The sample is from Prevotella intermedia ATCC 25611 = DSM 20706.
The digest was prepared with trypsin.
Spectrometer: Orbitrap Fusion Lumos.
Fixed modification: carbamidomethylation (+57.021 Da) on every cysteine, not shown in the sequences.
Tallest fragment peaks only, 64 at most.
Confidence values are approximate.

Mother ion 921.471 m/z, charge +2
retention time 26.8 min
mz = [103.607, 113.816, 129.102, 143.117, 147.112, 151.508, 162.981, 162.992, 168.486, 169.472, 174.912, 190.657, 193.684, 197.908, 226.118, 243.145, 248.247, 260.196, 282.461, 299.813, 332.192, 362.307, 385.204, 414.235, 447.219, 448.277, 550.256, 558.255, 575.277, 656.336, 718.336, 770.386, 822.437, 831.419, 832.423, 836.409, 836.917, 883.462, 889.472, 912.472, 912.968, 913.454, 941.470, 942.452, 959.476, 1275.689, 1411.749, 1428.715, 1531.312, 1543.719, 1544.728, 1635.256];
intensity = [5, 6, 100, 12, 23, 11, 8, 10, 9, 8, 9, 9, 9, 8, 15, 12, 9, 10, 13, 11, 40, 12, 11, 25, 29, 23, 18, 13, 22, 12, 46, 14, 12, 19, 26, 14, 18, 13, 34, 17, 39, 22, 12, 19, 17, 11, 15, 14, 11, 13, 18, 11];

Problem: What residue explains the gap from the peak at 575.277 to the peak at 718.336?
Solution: The gap comes to 143.059. The residue that fits is glutamate (E) with methylation, residue mass 143.058.

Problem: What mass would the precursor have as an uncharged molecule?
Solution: 1840.927 Da, calculated as (m/z − 1.00728) × 2.

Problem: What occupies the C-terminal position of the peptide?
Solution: That is lysine (K).

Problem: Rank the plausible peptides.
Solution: GIKDNQNIQIE(me)QDGQK
P(correct): 90%

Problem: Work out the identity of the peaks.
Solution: [(129.10, "y(1)-H2O"), (143.12, "a(2)"), (147.11, "y(1)"), (332.19, "y(3)"), (385.20, "int(QIE(me))"), (414.24, "b(4)"), (447.22, "y(4)"), (558.26, "y(5)-NH3"), (575.28, "y(5)"), (656.34, "b(6)"), (718.34, "y(6)"), (831.42, "y(7)"), (836.41, "y(14)++"), (836.92, "y(14)++ isotope"), (883.46, "b(8)"), (912.47, "parent-H2O++"), (941.47, "y(8)-H2O"), (942.45, "y(8)-NH3"), (959.48, "y(8)"), (1428.72, "y(12)"), (1543.72, "y(13)"), (1544.73, "y(13) isotope")]

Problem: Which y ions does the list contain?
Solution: y1, y3, y4, y5, y6, y7, y8, y12, y13 and y14.